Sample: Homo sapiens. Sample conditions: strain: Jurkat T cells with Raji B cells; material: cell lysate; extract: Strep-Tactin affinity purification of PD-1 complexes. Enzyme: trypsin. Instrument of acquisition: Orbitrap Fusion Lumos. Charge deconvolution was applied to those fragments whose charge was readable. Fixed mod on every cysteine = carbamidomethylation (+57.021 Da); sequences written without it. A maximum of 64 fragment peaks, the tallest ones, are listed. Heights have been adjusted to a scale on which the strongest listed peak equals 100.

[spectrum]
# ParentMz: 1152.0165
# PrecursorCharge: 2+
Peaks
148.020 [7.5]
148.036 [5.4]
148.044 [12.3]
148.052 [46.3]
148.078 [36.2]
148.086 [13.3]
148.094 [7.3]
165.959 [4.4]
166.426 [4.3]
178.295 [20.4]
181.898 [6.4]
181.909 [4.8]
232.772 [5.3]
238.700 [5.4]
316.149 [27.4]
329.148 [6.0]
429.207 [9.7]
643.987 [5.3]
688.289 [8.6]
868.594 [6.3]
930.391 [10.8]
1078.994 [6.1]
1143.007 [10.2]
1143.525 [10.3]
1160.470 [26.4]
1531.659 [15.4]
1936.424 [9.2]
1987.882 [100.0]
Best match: KGAGDGSDEEVDGKADGAEAKPAE [90%]
Molecular formula: C92H147N27O42; Calculated mass: 2302.0197 Da; Explained intensity: 51%; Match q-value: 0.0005; Source protein: Myosin-9 (MYH9, P35579); Measured neutral mass: 2302.018 Da
Fragment annotation:
316.15 y3
429.21 b5
688.29 b8
930.39 b20++
1143.01 parent-H2O++
1143.53 parent-NH3++
1160.47 b12
1531.66 b16
1987.88 b21